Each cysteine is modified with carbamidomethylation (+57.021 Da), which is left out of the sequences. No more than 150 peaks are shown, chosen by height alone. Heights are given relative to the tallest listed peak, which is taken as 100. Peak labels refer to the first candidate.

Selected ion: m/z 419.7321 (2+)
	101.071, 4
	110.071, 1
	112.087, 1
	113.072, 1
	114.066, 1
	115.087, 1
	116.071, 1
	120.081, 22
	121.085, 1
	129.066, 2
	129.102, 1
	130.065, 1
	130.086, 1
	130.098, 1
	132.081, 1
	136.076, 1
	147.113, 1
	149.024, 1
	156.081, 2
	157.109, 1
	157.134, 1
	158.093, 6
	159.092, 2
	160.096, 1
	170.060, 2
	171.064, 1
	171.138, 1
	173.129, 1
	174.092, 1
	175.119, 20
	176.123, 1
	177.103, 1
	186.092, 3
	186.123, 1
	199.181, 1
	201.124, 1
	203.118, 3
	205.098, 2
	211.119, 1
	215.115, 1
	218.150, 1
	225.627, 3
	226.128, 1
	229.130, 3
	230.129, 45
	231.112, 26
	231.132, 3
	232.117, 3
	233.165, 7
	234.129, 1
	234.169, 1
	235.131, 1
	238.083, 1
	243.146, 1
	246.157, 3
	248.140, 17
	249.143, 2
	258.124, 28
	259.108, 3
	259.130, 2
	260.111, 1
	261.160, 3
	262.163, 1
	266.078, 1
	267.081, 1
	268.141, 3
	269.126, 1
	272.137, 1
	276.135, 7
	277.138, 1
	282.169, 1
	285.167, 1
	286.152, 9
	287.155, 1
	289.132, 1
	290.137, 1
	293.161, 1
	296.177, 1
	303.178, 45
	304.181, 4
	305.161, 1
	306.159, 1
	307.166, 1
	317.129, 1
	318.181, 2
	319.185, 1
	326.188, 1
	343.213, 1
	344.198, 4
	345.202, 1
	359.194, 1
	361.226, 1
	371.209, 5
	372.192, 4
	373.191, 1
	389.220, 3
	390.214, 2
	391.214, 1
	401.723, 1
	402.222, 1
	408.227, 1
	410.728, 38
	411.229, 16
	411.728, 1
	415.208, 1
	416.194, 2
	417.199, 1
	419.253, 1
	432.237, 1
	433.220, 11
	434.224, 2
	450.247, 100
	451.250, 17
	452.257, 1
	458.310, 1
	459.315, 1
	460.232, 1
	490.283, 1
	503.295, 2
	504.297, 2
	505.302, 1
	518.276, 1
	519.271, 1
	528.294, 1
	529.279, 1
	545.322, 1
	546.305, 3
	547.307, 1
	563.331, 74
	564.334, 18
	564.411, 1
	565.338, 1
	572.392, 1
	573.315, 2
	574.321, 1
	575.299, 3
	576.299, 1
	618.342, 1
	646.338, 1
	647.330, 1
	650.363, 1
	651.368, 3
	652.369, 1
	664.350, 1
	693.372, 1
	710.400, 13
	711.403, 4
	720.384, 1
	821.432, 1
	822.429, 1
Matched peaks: y(1)+ (175.119); y(2)+ (246.157); y(3)+ (303.178); y(4)+ (450.247); y(4)++ (225.627); y(5)+ (563.331); y(5)++ (282.169); y(6)+ (710.400); b(2)+ (276.135); b(3)+ (389.220); b(6)+ (664.350); y(1)-H2O+ (157.109); y(1)-NH3+ (158.093); y(2)-NH3+ (229.130); y(3)-H2O+ (285.167); y(3)-NH3+ (286.152); y(4)-H2O+ (432.237); y(4)-NH3+ (433.220); y(5)-NH3+ (546.305); y(6)-NH3+ (693.372); b(2)-H2O+ (258.124); b(2)-NH3+ (259.108); b(3)-H2O+ (371.209); b(3)-NH3+ (372.192); b(4)-H2O+ (518.276); b(5)-H2O+ (575.299); b(6)-H2O+ (646.338); a(1)+ (101.071); a(2)+ (248.140); a(3)+ (361.226); precursor-H2O++ (410.728); int GA (129.066); int FG-CO (177.103); int FG (205.098); int FI-CO (233.165); int FI (261.160); int IFG (318.181); int FIF (408.227); R-NH3 immonium (112.087); F immonium (120.081); F immonium isotope (121.085); y(1)+ isotope (176.123); y(4)++ isotope (226.128); int FI-CO isotope (234.169); a(2)+ isotope (249.143); b(2)-H2O+ isotope (259.130); b(2)-NH3+ isotope (260.111); int FI isotope (262.163); b(2)+ isotope (277.138); y(3)-NH3+ isotope (287.155); y(3)+ isotope (304.181); int IFG isotope (319.185); precursor-H2O++ isotope (411.229); precursor-H2O++ 2nd isotope (411.728); y(4)-NH3+ isotope (434.224); y(4)+ isotope (451.250); y(4)+ 2nd isotope (452.257); y(5)-NH3+ isotope (547.307); y(5)+ isotope (564.334); y(5)+ 2nd isotope (565.338); b(5)-H2O+ isotope (576.299); y(6)+ isotope (711.403)
Ranked matches:
1. QFIFGAR (99%)
Modifications: none
Theoretical neutral mass: 837.4497 Da
Precursor error: -0.1 ppm
Bonds covered: 6 of 6
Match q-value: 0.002
Precursor neutral mass: 837.450 Da
Order not fixed by the main ion series: none

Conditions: The sample was prepared from Vibrio cholerae O1 biovar El Tor str. N16961. Cells lysed by French Press, membranes pelleted by ultracentrifugation, SDS-PAGE gel cut into 10 bands, in-gel trypsin digestion, nanoLC-MS/MS on Orbitrap Fusion Lumos, data-dependent acquisition. The sample: strain: N16961; material: membrane fraction; fraction: gel band 10. Protease for the digest: trypsin. Acquisition instrument: Orbitrap Fusion Lumos.